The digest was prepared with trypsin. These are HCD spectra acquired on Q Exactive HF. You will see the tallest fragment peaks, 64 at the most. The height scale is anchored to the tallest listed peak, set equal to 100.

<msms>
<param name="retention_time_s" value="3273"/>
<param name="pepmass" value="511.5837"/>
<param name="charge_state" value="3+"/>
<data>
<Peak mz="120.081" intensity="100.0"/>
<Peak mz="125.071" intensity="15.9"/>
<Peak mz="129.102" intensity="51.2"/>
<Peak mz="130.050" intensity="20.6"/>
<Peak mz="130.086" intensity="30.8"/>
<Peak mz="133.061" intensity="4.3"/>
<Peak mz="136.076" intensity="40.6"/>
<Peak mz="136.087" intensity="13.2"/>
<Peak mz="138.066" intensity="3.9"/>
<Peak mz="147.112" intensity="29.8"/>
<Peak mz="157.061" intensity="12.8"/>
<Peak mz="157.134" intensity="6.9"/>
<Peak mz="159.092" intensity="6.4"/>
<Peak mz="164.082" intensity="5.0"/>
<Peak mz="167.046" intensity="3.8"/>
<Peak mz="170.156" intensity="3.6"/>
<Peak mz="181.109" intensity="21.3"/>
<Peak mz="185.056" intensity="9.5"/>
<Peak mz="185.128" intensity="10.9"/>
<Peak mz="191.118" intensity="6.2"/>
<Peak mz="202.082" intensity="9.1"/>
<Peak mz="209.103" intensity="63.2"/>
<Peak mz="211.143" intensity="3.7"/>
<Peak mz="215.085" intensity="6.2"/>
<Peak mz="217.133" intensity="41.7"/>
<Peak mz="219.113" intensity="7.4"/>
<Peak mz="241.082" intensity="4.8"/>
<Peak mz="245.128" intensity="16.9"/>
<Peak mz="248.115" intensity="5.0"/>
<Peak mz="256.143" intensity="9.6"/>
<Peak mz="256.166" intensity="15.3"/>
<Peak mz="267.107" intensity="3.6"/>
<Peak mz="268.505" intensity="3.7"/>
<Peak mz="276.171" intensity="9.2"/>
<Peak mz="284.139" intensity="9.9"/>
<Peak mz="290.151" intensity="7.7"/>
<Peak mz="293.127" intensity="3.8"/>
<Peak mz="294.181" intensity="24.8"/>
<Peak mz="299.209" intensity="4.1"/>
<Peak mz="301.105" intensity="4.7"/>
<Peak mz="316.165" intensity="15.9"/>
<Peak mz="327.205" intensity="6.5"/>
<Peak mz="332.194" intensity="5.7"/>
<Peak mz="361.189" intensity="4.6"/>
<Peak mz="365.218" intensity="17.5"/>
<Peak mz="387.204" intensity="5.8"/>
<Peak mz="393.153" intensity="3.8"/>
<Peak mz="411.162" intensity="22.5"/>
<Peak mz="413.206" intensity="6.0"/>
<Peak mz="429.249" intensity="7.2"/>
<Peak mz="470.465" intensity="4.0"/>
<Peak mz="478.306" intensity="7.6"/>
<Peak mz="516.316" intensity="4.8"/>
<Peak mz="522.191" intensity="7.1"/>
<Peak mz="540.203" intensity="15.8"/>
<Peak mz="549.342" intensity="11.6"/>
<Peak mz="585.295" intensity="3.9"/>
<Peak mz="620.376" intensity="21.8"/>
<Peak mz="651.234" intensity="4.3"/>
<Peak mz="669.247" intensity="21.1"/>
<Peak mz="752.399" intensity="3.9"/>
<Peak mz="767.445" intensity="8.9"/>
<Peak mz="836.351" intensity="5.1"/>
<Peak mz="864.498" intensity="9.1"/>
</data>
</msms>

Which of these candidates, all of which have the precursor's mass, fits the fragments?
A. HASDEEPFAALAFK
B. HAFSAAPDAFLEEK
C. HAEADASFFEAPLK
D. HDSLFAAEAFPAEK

A, peptide HASDEEPFAALAFK. b and y ions matched in the spectrum: 12 for A, 2 for B, 2 for C and 1 for D.

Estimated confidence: 0.99
Fragment assignments: y1 (147.112), y2 (294.181), y3 (365.218), y4 (478.306), y5 (549.342), y6 (620.376), y7 (767.445), y8 (864.498), y11³⁺ (413.206), b2 (209.103), b4 (411.162), b5 (540.203), b6 (669.247), y1-H2O (129.102), y1-NH3 (130.086), y2-H2O (276.171), b4-H2O (393.153), b5-H2O (522.191), b6-H2O (651.234), a2 (181.109), AL-CO internal (157.134), AL internal (185.128), FA-CO internal (191.118), PF-CO internal (217.133), FA internal (219.113), PF internal (245.128), AAL internal (256.166), FAA internal (290.151), PFA internal (316.165), AALA internal (327.205), PFAA internal (387.204), imm(F) (120.081)